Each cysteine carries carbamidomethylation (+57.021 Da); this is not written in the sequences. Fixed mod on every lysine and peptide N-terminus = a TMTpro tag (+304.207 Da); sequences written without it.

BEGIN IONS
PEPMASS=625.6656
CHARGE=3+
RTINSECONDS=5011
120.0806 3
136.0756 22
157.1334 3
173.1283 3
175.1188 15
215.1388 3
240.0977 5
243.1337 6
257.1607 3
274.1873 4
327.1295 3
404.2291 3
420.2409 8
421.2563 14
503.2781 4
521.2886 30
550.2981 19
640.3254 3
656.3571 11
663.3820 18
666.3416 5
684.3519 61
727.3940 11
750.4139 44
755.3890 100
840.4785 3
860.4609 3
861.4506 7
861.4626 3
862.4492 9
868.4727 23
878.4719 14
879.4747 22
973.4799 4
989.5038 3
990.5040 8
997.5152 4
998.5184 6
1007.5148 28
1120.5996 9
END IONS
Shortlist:
- DTYALEQSLEFVR | very high
Calculated mass: 1873.9746 Da; Precursor mass error: +0.2 ppm; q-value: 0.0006; Taxon: Rattus norvegicus; Order not shown by the fragments: none
Fragment annotation:
- 175.1188: y1
- 274.1873: y2
- 421.2563: y3
- 550.2981: y4
- 663.3820: y5
- 750.4139: y6
- 878.4719: y7
- 1007.5148: y8
- 1120.5996: y9
- 420.2409: b1
- 521.2886: b2
- 684.3519: b3
- 755.3890: b4
- 868.4727: b5
- 997.5152: b6
- 257.1607: y2-NH3
- 404.2291: y3-NH3
- 860.4609: y7-H2O
- 861.4506: y7-NH3
- 989.5038: y8-H2O
- 503.2781: b2-H2O
- 666.3416: b3-H2O
- 656.3571: a3
- 727.3940: a4
- 840.4785: a5
- 215.1388: internal LE-CO
- 243.1337: internal LE
- 120.0806: imm F
- 136.0756: imm Y
- 861.4626: y7-H2O iso1

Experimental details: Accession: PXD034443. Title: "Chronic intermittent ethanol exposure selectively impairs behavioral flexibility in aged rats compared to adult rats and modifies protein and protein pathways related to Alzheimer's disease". organism=Rattus norvegicus. Conditions of this sample: material: hippocampus; time: aged (70 weeks old at start); tmt mix: ethanol gavage and water gavage rats; fraction: 19. The proteins had been digested by trypsin. Acquisition was done on Q Exactive HF.